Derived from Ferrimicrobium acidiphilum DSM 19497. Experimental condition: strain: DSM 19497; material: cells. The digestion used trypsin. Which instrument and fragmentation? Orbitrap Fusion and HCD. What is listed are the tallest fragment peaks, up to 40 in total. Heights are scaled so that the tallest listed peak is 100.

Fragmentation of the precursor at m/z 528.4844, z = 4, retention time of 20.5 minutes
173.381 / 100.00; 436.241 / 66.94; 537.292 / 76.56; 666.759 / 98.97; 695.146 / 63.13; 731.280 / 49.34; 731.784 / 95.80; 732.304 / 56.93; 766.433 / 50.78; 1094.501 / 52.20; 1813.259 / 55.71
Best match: SYGSMHHAAM(+15.99)ADGELTTSTK, doubtful; alternatively SYGSM(+15.99)HHAAMADGELTTSTK, doubtful
Measured neutral mass: 2109.908 Da
Explained peaks for the leading candidate: 436.241: y_4, 537.292: y_5, 666.759: b_13 2+, 731.280: b_14 2+